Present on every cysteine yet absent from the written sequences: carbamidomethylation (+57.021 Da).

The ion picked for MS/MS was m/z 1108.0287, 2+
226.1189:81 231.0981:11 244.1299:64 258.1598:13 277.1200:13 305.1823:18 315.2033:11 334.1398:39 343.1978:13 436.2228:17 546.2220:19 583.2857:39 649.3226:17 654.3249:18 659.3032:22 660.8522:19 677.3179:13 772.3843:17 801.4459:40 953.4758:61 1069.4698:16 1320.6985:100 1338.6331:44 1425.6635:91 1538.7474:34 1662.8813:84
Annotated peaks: 305.1823 y3; 436.2228 y4; 583.2857 y5; 654.3249 y6; 953.4758 y9; 1338.6331 y13; 1425.6635 y14; 1538.7474 y15; 231.0981 b2; 677.3179 b6; 546.2220 b5-18; 659.3032 b6-18; 772.3843 b7-18; 649.3226 a6; 277.1200 int FE; 334.1398 int FEG
Sequence: ETFEGLLSGDVNPTTAFMTGK (confidence 0.90)
Molecular formula: C97H151N23O34S; Monoisotopic mass: 2214.0515 Da; Precursor error: -3.9 ppm; Matched intensity: 52%; Bond coverage: 9 of 20; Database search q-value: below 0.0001; Protein match: Sterol-binding domain protein (Pden_1830, A1B333); Position in protein: 56-76; Taxon: Paracoccus denitrificans; Precursor neutral mass: 2214.043 Da; Residues the ladder does not order: E1-T2, F3-L6, G9-N12, P13-T15, T19-K21

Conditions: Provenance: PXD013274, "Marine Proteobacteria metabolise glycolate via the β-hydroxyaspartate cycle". The sample is from Paracoccus denitrificans PD1222. Sample details: strain: PD1222; material: cells; time: mid-exponential phase; extract: SDS lysate, tryptic peptides (SP3). The digest was prepared with trypsin. The instrument used was Q Exactive.